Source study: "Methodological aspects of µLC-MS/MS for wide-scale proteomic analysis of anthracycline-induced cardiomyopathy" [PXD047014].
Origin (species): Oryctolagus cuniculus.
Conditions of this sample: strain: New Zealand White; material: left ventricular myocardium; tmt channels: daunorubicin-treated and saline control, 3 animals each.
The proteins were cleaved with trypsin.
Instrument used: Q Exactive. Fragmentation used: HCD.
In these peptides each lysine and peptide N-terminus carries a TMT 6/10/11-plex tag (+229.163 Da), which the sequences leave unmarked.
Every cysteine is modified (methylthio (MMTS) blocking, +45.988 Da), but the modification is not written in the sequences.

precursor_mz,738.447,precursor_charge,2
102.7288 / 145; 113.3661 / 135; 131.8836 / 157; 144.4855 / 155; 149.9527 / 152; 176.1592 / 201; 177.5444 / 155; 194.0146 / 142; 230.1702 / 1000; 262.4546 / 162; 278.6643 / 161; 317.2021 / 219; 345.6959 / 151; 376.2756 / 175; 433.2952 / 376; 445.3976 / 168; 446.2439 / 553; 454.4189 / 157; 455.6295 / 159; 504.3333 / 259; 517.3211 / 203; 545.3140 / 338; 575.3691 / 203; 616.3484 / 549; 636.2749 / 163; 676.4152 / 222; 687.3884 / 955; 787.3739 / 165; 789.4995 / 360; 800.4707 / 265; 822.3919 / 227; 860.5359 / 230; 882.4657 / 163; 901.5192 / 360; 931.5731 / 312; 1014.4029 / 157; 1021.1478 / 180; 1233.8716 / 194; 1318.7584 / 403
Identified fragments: {"376.2756": "y1", "433.2952": "y2", "504.3333": "y3", "575.3691": "y4", "676.4152": "y5", "789.4995": "y6", "860.5359": "y7", "931.5731": "y8", "317.2021": "b1", "446.2439": "b2", "545.3140": "b3", "616.3484": "b4", "687.3884": "b5", "800.4707": "b6", "901.5192": "b7", "517.3211": "a3", "230.1702": "cleaved tag"}
Interpretation: SEVAALTAAGK
Estimated probability: 99%
Lower-ranked matches: n/a
Molecular formula: C59[13C]8H116N14[15N]2O20 | Matched intensity: 63% | Observed mass: 1474.879 Da | Stretches of unproven order: none